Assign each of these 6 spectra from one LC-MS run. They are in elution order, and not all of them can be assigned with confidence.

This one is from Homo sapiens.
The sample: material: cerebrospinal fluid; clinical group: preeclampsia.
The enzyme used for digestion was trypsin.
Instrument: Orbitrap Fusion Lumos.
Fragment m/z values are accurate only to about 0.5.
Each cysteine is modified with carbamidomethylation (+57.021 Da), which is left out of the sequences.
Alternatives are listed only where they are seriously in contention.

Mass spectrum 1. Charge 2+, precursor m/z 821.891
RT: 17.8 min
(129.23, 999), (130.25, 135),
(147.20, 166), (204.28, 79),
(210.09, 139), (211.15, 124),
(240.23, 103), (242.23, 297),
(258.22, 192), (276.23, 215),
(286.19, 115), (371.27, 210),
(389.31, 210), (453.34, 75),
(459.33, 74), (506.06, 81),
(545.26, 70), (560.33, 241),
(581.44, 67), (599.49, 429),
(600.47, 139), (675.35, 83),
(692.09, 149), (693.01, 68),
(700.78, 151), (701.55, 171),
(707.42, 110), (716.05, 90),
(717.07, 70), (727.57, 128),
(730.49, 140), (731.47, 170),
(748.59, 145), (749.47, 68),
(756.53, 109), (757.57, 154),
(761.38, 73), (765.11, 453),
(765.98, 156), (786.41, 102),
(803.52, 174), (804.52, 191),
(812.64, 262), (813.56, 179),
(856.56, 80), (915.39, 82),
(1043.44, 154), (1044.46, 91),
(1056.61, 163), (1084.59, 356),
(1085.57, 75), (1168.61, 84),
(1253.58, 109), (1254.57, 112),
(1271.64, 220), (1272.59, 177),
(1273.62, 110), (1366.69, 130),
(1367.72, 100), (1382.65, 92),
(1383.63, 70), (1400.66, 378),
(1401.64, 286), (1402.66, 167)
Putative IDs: no peptide assigned

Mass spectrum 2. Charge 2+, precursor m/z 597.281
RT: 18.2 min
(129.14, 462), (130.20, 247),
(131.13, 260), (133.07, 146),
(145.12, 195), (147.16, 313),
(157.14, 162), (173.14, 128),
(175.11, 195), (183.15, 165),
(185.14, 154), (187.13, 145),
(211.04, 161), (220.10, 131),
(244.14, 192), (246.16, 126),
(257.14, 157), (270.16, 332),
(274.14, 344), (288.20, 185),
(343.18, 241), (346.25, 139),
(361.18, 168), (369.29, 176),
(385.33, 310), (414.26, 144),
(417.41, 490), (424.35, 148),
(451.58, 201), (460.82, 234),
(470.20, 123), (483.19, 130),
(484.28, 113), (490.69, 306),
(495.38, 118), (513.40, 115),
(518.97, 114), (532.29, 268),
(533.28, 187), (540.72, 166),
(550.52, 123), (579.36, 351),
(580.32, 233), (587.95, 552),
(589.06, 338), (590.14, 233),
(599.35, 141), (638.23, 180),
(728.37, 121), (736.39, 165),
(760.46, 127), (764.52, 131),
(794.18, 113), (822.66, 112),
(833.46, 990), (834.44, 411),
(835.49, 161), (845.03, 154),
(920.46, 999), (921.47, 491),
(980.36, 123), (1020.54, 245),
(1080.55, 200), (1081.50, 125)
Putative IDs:
1. ICSPGFYGHR, 99%
Assigned peaks: y1+ 175.11, y3+ 369.29, y4+ 532.29, y6+ 736.39, y7+ 833.46, y7++ 417.41, y8+ 920.46, y8++ 460.82, y9+ 1080.55, y9++ 540.72, b2+ 274.14, b3+ 361.18, y1-H2O+ 157.14, b3-H2O+ 343.18, a2+ 246.16, parent-H2O++ 587.95, y7+ M+1 834.44, y8+ M+1 921.47, y9+ M+1 1081.50

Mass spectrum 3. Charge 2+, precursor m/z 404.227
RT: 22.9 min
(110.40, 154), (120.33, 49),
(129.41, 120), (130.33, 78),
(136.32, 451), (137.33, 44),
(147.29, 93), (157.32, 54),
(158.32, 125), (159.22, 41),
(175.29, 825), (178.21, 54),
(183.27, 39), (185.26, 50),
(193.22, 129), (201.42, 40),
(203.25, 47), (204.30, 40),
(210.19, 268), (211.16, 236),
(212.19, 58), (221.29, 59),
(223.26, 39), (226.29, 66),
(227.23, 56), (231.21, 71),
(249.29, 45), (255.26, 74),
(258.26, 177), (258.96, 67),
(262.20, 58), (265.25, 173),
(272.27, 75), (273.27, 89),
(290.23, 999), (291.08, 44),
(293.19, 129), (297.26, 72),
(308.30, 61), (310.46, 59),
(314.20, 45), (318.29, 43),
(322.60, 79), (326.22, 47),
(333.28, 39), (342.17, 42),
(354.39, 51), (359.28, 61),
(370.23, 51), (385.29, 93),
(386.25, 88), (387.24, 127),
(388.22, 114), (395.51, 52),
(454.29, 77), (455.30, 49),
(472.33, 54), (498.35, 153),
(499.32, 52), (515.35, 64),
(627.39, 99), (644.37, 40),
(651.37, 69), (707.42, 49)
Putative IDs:
1. VHALDPR, 90%
Assigned peaks: y1+ 175.29, y2+ 272.27, y3+ 387.24, b3+ 308.30, y2-NH3+ 255.26, y3-NH3+ 370.23, b3-H2O+ 290.23

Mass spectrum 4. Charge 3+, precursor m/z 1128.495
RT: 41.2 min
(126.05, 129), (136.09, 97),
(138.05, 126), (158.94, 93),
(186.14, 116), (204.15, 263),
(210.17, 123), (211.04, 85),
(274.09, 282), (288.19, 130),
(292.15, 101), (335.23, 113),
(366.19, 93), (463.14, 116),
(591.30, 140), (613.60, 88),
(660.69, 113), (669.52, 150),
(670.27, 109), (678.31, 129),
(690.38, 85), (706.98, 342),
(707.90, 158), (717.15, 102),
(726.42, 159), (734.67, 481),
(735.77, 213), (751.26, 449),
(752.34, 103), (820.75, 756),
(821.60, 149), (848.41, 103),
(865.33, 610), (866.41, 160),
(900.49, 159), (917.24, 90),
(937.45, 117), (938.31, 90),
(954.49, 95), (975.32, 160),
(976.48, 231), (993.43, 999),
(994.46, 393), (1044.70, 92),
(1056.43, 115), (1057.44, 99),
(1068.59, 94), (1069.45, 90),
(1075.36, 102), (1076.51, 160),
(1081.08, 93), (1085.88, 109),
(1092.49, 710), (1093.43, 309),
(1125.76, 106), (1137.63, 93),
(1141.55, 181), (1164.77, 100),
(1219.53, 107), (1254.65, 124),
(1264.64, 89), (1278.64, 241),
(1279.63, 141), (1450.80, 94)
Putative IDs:
1. LSSQCLHQNGETLYNSGDTWVQNCQQCR, 99%
Assigned peaks: y2+ 335.23, y3+ 463.14, y4+ 591.30, y5+ 751.26, y6+ 865.33, y7+ 993.43, y8+ 1092.49, y9+ 1278.64, y10++ 690.38, b3+ 288.19, b8+ 954.49, b9+ 1068.59, b11+ 1254.65, b12++ 678.31, b13++ 734.67, b16++ 917.24, y7-H2O+ 975.32, b8-NH3+ 937.45, b19-H2O++ 1044.70, b20-H2O++ 1137.63, immonium Y 136.09, y5+ M+1 752.34, y6+ M+1 866.41, b8-NH3+ M+1 938.31, y7+ M+1 994.46, y8+ M+1 1093.43

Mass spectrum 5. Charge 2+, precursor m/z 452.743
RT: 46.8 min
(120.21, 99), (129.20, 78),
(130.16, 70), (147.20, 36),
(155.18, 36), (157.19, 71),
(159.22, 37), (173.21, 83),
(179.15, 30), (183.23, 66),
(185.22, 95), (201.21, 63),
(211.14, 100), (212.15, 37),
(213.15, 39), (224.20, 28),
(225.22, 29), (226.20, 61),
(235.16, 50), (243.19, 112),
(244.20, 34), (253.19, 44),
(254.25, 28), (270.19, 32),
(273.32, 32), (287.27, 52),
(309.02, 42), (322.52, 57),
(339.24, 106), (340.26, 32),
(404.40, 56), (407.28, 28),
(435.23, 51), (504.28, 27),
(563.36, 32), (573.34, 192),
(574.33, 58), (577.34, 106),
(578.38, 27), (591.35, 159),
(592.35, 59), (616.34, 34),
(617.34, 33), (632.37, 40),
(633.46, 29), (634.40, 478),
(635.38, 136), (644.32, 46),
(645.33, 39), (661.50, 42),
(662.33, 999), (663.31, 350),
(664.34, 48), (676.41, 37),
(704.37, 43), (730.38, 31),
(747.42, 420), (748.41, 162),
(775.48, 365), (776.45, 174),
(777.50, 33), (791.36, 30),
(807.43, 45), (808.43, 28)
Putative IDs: no reliable match

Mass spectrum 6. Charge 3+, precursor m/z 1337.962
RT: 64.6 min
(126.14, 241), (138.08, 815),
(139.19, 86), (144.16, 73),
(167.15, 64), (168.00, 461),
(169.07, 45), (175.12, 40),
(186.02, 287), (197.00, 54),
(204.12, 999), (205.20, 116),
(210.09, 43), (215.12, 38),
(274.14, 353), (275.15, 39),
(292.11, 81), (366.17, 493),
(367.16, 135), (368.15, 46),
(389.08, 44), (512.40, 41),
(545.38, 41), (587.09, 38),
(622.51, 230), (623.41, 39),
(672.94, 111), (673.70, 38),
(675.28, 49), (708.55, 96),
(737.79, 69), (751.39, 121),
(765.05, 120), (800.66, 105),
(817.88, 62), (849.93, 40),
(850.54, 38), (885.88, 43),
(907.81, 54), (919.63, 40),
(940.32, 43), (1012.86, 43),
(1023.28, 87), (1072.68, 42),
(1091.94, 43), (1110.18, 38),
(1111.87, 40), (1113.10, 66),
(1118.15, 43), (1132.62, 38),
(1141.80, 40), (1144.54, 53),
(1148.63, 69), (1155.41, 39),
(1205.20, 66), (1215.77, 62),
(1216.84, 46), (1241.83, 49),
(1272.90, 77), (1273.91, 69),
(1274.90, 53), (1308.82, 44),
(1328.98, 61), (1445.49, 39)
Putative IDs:
1. LEEGTYSCLATNELGSAESSVDVALATPGEGGEDTLGRR, 90%
Assigned peaks: y1+ 175.12, y10++ 545.38, y12++ 622.51, y13++ 672.94, y14++ 708.55, y15++ 765.05, y16++ 800.66, y17++ 849.93, y26++ 1272.90, b8+ 940.32, b6-H2O+ 675.28, b22-H2O++ 1148.63